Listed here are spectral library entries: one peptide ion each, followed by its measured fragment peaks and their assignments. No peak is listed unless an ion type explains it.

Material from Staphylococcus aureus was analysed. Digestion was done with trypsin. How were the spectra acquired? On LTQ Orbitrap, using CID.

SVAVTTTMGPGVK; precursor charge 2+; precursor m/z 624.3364
m_z:258.145, height:0.295, label:b3
m_z:329.218, height:0.201, label:a4
m_z:357.213, height:0.382, label:b4
m_z:400.255, height:0.366, label:y4
m_z:440.251, height:0.134, label:b5-H2O
m_z:457.277, height:1.000, label:y5
m_z:531.286, height:0.130, label:y11++
m_z:541.299, height:0.142, label:b6-H2O
m_z:559.309, height:0.102, label:b6
m_z:588.318, height:0.410, label:y6
m_z:615.829, height:0.988, label:precursor-NH3++
m_z:642.346, height:0.148, label:b7-H2O
m_z:660.360, height:0.128, label:b7
m_z:689.365, height:0.263, label:y7
m_z:773.387, height:0.181, label:b8-H2O
m_z:790.413, height:0.481, label:y8
m_z:848.418, height:0.147, label:b9
m_z:891.461, height:0.841, label:y9
m_z:990.533, height:0.096, label:y10
m_z:1061.566, height:0.121, label:y11
m_z:1101.562, height:0.113, label:b12
Reliability: confident